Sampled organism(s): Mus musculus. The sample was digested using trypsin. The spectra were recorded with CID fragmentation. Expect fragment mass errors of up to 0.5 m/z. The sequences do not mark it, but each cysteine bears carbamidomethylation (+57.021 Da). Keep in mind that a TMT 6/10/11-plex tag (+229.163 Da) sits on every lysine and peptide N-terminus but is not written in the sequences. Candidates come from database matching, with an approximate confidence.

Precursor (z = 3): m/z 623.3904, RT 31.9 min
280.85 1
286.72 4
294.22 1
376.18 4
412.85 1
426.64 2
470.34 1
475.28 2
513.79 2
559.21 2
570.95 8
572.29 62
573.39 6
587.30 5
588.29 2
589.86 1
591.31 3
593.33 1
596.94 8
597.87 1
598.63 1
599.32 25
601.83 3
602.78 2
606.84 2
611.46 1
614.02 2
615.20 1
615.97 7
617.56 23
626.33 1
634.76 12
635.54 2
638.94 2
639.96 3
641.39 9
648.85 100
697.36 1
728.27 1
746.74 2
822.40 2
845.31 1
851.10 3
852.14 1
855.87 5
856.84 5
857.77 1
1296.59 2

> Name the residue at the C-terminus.
Lysine, K.

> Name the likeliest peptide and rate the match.
KPPASSNGVPVK
Posterior probability: 99%

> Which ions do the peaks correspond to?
[(376.18, "y1"), (572.29, "y3"), (286.72, "y3++"), (641.39, "y11++"), (587.30, "b1"), (570.95, "b7++"), (599.32, "b8++"), (1296.59, "b9"), (648.85, "b9++"), (639.96, "b9-H2O++"), (617.56, "precursor-H2O+++"), (573.39, "y3 isotope"), (588.29, "b1 isotope")]

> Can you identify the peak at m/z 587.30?
The peak at m/z 587.30 is b1: the first residue (K), charge 1+.

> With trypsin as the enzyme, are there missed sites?
None present.

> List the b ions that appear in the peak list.
b1, b7, b8 and b9.